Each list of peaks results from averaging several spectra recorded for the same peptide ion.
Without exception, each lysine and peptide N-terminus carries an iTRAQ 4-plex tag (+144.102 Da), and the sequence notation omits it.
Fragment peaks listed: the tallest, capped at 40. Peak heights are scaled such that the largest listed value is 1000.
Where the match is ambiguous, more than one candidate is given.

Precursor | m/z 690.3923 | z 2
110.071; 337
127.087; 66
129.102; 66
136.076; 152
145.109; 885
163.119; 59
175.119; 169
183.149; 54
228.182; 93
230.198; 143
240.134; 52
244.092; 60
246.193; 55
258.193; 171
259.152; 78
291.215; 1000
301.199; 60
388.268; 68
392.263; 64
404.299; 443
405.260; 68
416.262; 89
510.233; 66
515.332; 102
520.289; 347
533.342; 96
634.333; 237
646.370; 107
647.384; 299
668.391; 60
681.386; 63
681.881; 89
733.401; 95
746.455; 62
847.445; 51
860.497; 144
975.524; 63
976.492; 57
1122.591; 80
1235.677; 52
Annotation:
| m/z | ion |
|---|---|
| 145.109 | whole tag |
| 230.198 | a1 |
| 244.092 | internal-NE |
| 258.193 | b1 |
| 291.215 | y1 |
| 404.299 | y2 |
| 405.260 | b2 |
| 515.332 | y3-H2O |
| 520.289 | b3 |
| 533.342 | y3 |
| 634.333 | b4 |
| 647.384 | y4 |
| 681.386 | parent-H2O^2 |
| 681.881 | parent-NH3^2 |
| 733.401 | b5 |
| 746.455 | y5 |
| 847.445 | b6 |
| 860.497 | y6 |
| 975.524 | y7 |
| 976.492 | b7 |
| 1122.591 | y8 |
Call: IFDNVNEIK
Reliability: 0.99
Molecular formula: C57[13C]6H102N14[15N]2O18 | Intensity explained: 72% | Cleavages seen: 8 of 8 | Organism: Plasmodium falciparum | Stretches of unproven order: none

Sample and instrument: Organism: Plasmodium falciparum. Fragmentation by HCD.